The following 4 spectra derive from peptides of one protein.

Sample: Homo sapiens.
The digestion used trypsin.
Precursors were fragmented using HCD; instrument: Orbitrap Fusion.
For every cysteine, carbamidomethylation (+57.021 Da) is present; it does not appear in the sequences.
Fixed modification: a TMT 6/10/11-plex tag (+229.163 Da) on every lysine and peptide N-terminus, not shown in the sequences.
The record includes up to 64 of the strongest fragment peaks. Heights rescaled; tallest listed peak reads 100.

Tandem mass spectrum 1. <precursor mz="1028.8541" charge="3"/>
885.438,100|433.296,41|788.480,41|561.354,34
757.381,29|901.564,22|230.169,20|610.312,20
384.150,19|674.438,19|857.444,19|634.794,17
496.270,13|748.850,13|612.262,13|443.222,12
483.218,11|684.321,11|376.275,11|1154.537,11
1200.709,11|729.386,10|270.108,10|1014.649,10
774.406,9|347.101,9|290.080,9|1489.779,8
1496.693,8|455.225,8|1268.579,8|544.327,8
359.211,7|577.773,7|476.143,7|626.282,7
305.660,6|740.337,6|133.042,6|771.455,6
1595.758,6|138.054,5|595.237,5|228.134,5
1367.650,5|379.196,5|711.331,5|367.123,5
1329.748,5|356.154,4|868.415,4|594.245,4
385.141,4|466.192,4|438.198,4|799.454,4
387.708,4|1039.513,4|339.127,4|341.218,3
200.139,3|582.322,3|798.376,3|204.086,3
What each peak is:
| m/z | ion |
|---|---|
| 376.28 | y1 |
| 433.30 | y2 |
| 561.35 | y3 |
| 674.44 | y4 |
| 788.48 | y5 |
| 901.56 | y6 |
| 1014.65 | y7 |
| 1200.71 | y9 |
| 1329.75 | y10 |
| 1489.78 | y11 |
| 359.21 | b1 |
| 496.27 | b2 |
| 610.31 | b3 |
| 305.66 | b3++ |
| 757.38 | b4 |
| 379.20 | b4++ |
| 885.44 | b5 |
| 443.22 | b5++ |
| 1039.51 | b7 |
| 1154.54 | b8 |
| 577.77 | b8++ |
| 1268.58 | b9 |
| 634.79 | b9++ |
| 1367.65 | b10 |
| 1496.69 | b11 |
| 748.85 | b11++ |
| 1595.76 | b12 |
| 798.38 | b12++ |
| 544.33 | y3-NH3 |
| 771.46 | y5-NH3 |
| 868.42 | b5-NH3 |
| 626.28 | b9-NH3++ |
| 740.34 | b11-NH3++ |
| 582.32 | a3 |
| 729.39 | a4 |
| 857.44 | a5 |
| 200.14 | int(IN-CO) |
| 228.13 | int(IN) |
| 270.11 | int(PGD) |
| 290.08 | int(CE) |
| 341.22 | int(LIN) |
| 347.10 | int(CEG) |
| 384.15 | int(PGDN) |
| 476.14 | int(CEGE) |
| 483.22 | int(PGDNV) |
| 612.26 | int(PGDNVE) |
| 133.04 | imm(C(cam)) |
| 230.17 | cleaved tag |
Putative peptide: EHNFQPGDNVEVCEGELINLQGK
Match probability: 99%

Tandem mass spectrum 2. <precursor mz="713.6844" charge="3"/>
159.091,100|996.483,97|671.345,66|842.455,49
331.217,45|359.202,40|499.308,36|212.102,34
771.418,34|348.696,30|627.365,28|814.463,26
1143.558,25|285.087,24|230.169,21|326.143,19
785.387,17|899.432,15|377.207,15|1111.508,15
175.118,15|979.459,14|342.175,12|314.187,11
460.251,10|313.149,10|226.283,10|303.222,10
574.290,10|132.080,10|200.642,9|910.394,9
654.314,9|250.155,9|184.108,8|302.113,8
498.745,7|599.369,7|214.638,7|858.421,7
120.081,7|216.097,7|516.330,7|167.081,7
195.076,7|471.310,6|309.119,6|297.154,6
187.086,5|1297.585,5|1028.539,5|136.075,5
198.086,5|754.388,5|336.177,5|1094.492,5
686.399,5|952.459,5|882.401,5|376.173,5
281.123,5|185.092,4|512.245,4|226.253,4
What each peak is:
| m/z | ion |
|---|---|
| 175.12 | y1 |
| 359.20 | y3 |
| 460.25 | y4 |
| 574.29 | y5 |
| 671.35 | y6 |
| 336.18 | y6++ |
| 785.39 | y7 |
| 899.43 | y8 |
| 996.48 | y9 |
| 498.75 | y9++ |
| 1111.51 | y10 |
| 1297.59 | y11 |
| 331.22 | b1 |
| 499.31 | b3 |
| 627.37 | b4 |
| 771.42 | b6 |
| 842.46 | b7 |
| 1028.54 | b8 |
| 1143.56 | b9 |
| 342.18 | y3-NH3 |
| 654.31 | y6-NH3 |
| 882.40 | y8-NH3 |
| 979.46 | y9-NH3 |
| 1094.49 | y10-NH3 |
| 754.39 | b6-NH3 |
| 303.22 | a1 |
| 471.31 | a3 |
| 599.37 | a4 |
| 814.46 | a7 |
| 167.08 | int(PS-H2O) |
| 184.11 | int(PN-CO) |
| 185.09 | int(PS) |
| 198.09 | int(QS-H2O) |
| 212.10 | int(PN) |
| 216.10 | int(QS) |
| 297.15 | int(PAQ) |
| 302.11 | int(WD) |
| 313.15 | int(PNT) |
| 326.14 | int(PNN) |
| 512.25 | int(PAQSGA) |
| 159.09 | imm(W) |
| 230.17 | cleaved tag |
Putative peptide: TPAQSGAWDPNNPNTPSR
Match probability: 99%

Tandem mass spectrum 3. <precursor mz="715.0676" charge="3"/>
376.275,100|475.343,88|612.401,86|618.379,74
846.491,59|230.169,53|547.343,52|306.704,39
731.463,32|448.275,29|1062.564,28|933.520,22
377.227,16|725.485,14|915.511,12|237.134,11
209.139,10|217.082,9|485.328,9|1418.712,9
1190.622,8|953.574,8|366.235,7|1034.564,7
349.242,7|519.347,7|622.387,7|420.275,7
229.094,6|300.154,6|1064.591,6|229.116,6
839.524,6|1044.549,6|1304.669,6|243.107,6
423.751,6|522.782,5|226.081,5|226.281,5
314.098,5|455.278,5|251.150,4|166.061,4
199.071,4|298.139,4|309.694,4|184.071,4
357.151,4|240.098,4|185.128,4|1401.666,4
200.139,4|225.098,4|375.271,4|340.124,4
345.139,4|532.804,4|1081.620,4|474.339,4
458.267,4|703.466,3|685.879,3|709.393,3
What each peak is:
| m/z | ion |
|---|---|
| 376.28 | y1 |
| 475.34 | y2 |
| 612.40 | y3 |
| 306.70 | y3++ |
| 725.49 | y4 |
| 839.52 | y5 |
| 953.57 | y6 |
| 1081.62 | y7 |
| 448.28 | b2 |
| 547.34 | b3 |
| 618.38 | b4 |
| 731.46 | b5 |
| 846.49 | b6 |
| 933.52 | b7 |
| 1062.56 | b8 |
| 1190.62 | b9 |
| 1304.67 | b10 |
| 1418.71 | b11 |
| 532.80 | y7-NH3++ |
| 915.51 | b7-H2O |
| 1044.55 | b8-H2O |
| 349.24 | a1 |
| 519.35 | a3 |
| 703.47 | a5 |
| 1034.56 | a8 |
| 709.39 | precursor-NH3+++ |
| 185.13 | int(AL) |
| 199.07 | int(SE-H2O) |
| 209.14 | int(HV-CO) |
| 217.08 | int(SE) |
| 229.09 | int(NN) |
| 229.12 | int(LD) |
| 237.13 | int(HV) |
| 243.11 | int(QN) |
| 251.15 | int(IH) |
| 300.15 | int(ALD) |
| 345.14 | int(SEQ) |
| 357.15 | int(QNN) |
| 230.17 | cleaved tag |
Putative peptide: FAVALDSEQNNIHVK
Match probability: 99%

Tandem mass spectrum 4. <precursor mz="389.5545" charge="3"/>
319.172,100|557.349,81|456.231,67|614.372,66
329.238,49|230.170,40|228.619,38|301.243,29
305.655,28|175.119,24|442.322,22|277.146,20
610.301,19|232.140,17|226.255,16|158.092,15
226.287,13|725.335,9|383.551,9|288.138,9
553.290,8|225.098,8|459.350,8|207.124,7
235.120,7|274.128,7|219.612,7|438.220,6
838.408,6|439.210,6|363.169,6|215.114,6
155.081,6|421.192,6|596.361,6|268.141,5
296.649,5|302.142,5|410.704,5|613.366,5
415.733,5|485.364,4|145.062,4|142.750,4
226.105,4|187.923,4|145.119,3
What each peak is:
| m/z | ion |
|---|---|
| 175.12 | y1 |
| 232.14 | y2 |
| 319.17 | y3 |
| 456.23 | y4 |
| 228.62 | y4++ |
| 277.15 | y5++ |
| 610.30 | y6 |
| 305.66 | y6++ |
| 725.34 | y7 |
| 363.17 | y7++ |
| 838.41 | y8 |
| 329.24 | b1 |
| 442.32 | b2 |
| 557.35 | b3 |
| 614.37 | b4 |
| 158.09 | y1-NH3 |
| 215.11 | y2-NH3 |
| 438.22 | y4-H2O |
| 219.61 | y4-H2O++ |
| 268.14 | y5-H2O++ |
| 296.65 | y6-H2O++ |
| 410.70 | y8-H2O++ |
| 596.36 | b4-H2O |
| 301.24 | a1 |
| 383.55 | precursor-H2O+++ |
| 145.06 | int(SG) |
| 155.08 | int(GP) |
| 207.12 | int(PH-CO) |
| 225.10 | int(HS) |
| 235.12 | int(PH) |
| 230.17 | cleaved tag |
Putative peptide: VIDGPHSGR
Match probability: 99%

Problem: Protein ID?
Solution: Transcription elongation factor SPT5 (SUPT5H, O00267).

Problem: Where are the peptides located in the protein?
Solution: EHNFQPGDNVEVCEGELINLQGK (417-439), FAVALDSEQNNIHVK (583-597), VIDGPHSGR (602-610), TPAQSGAWDPNNPNTPSR (814-831).

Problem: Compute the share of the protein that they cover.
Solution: The covered part amounts to 65 of 1087 residues (6%).